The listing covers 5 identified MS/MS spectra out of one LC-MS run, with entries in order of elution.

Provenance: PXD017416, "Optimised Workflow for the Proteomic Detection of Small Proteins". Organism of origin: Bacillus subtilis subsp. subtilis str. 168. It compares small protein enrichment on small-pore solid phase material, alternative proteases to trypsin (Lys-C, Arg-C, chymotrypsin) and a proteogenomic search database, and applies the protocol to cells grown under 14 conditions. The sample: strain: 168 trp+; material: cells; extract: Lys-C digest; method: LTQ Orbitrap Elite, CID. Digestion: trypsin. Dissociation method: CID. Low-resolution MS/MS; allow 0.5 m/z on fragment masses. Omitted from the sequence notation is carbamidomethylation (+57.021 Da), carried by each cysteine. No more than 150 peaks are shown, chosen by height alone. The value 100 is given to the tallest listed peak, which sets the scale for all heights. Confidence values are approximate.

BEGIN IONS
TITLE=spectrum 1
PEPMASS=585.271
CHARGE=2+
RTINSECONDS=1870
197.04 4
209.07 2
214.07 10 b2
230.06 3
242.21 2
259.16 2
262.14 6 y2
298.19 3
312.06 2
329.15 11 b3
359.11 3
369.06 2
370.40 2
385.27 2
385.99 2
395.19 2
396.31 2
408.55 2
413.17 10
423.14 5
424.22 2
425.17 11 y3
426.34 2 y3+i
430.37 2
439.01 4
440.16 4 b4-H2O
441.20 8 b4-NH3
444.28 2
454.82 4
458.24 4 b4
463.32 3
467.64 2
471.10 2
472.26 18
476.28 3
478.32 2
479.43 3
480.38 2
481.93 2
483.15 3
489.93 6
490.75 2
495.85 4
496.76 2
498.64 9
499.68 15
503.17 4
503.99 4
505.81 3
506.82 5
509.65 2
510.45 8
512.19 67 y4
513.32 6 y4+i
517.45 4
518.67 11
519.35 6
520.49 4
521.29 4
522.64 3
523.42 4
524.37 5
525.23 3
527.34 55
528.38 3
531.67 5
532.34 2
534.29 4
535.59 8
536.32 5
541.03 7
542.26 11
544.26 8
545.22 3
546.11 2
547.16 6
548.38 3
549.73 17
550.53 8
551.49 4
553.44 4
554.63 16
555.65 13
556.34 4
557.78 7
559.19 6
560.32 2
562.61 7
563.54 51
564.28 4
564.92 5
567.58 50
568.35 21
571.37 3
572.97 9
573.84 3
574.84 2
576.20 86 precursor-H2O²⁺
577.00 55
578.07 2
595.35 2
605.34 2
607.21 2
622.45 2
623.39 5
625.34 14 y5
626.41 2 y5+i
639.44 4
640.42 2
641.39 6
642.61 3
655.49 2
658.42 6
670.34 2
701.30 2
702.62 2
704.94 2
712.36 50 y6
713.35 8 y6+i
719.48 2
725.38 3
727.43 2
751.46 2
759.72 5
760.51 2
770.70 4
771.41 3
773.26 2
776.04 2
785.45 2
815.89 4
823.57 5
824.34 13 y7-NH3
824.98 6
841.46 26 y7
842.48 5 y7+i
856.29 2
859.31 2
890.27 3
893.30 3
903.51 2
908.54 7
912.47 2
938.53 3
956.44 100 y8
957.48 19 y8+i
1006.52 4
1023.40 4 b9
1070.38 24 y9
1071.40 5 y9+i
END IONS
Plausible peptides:
1. VNDESISYDK (0.99)

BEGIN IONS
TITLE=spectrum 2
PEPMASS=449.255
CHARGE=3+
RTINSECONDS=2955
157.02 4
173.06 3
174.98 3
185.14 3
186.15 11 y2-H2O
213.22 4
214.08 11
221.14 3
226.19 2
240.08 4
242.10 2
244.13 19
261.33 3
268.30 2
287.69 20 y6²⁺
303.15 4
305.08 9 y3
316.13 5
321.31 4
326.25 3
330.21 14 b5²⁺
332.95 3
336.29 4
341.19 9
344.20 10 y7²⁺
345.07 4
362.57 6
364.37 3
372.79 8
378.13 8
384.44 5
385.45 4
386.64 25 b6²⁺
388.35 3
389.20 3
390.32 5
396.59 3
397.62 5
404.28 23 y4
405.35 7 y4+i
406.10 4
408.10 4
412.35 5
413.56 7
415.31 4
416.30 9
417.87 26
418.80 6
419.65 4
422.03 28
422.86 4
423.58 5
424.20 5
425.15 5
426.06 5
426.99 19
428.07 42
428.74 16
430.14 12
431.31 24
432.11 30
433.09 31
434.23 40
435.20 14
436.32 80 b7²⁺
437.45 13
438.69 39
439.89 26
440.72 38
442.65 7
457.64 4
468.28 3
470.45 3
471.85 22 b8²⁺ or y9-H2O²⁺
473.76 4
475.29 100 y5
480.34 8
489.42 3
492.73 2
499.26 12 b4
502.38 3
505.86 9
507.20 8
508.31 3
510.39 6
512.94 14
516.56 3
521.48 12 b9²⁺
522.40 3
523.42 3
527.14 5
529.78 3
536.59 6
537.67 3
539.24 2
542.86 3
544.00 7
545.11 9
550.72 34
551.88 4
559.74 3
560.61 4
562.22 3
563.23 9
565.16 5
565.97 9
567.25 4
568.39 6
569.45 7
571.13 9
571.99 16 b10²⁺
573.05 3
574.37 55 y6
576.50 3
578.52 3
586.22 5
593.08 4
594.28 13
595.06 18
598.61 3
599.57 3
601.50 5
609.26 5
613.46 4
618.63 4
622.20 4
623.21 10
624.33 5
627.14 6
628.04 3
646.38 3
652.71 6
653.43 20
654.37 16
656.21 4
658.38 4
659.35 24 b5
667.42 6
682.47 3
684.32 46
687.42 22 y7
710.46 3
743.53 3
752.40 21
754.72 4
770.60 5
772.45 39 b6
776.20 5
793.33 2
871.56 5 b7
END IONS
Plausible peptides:
1. KQEICIVAVTGK (0.99)

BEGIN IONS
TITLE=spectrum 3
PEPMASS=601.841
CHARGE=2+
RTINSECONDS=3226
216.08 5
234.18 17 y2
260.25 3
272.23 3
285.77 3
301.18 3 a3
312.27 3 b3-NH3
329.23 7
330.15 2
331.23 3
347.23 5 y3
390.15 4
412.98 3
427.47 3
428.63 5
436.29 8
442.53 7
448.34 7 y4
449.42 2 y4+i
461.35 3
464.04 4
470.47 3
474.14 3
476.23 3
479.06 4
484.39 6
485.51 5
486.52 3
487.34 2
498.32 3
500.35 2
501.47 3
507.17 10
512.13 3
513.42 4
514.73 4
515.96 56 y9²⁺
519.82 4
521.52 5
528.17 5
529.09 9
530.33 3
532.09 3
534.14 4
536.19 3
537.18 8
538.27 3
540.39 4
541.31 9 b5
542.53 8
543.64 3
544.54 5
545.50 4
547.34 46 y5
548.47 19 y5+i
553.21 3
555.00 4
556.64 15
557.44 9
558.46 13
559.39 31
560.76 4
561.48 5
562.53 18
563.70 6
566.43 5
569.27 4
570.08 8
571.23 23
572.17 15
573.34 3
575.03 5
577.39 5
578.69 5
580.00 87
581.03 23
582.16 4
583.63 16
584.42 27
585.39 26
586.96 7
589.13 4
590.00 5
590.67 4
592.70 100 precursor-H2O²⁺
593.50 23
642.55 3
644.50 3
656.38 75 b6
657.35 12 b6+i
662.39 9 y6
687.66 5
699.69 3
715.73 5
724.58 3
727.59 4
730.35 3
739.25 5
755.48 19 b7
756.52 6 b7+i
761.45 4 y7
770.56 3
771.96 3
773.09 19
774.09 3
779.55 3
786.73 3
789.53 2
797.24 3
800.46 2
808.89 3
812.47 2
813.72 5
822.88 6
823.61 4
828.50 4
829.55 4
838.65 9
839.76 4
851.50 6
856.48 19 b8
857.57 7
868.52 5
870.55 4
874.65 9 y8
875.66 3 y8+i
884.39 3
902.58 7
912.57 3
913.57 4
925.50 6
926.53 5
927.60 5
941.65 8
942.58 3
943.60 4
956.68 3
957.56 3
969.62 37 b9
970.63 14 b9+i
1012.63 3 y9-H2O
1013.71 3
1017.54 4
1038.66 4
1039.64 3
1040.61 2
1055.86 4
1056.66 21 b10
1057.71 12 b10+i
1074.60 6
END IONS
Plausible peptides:
1. GDRIVDVTLSK (0.99)

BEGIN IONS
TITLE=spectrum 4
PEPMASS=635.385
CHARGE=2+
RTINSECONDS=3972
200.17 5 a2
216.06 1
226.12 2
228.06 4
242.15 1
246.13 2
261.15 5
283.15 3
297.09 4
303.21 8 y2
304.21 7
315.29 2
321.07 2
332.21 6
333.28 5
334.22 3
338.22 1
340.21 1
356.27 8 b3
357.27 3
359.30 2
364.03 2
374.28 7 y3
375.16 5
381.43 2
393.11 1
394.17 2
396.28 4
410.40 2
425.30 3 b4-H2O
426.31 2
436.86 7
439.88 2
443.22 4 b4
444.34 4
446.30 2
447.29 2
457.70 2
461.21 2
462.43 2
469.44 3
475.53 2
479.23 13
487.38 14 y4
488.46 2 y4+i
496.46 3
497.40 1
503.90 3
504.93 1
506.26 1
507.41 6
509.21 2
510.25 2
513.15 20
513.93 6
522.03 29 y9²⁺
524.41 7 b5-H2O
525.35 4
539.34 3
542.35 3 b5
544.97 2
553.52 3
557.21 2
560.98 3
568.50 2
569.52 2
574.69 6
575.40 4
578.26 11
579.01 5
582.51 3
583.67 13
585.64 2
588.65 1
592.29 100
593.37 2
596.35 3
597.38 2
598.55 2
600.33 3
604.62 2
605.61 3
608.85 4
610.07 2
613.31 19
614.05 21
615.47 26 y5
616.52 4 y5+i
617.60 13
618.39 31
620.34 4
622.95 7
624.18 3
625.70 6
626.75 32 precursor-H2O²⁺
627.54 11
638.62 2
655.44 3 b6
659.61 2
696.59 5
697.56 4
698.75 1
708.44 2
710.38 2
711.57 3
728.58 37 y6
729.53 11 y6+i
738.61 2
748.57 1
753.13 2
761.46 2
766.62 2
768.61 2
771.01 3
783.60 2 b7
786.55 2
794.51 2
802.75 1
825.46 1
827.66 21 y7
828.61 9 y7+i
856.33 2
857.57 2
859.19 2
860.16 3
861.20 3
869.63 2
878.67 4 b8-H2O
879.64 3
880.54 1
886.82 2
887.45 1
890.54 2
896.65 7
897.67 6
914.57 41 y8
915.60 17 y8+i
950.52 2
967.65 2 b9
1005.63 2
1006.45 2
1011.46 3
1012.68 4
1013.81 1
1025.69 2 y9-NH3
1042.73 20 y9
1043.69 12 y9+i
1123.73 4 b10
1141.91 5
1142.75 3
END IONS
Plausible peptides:
1. NLQSVLQLARK (0.99)

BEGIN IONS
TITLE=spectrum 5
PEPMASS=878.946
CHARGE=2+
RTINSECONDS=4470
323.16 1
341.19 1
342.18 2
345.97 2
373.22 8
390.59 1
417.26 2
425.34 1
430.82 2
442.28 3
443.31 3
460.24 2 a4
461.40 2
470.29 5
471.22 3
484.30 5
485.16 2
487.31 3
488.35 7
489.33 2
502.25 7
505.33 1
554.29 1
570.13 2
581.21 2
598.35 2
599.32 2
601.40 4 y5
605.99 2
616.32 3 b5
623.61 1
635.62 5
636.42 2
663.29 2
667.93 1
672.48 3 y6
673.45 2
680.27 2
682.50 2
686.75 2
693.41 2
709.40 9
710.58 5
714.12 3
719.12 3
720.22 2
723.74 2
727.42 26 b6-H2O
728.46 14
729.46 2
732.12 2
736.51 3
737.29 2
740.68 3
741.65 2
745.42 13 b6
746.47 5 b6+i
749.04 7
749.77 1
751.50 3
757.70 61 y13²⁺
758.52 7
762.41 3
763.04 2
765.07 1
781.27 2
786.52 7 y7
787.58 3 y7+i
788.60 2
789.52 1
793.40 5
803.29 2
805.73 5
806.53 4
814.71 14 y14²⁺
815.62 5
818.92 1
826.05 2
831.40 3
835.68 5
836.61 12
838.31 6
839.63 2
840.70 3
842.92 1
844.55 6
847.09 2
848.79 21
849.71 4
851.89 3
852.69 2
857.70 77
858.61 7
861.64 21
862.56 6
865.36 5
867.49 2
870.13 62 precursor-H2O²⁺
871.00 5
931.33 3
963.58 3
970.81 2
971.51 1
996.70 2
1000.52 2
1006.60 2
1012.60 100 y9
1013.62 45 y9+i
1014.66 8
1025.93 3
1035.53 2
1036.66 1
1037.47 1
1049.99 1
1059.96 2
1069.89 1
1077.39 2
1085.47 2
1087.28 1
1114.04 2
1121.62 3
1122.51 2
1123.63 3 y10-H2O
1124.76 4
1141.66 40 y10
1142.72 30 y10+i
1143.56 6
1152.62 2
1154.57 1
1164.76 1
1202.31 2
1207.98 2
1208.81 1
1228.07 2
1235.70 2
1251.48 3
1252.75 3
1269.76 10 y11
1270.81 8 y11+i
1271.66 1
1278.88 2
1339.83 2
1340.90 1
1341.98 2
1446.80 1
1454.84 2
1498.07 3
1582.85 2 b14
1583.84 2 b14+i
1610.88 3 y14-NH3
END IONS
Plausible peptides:
1. ENPFKEPENAIAIER (0.99)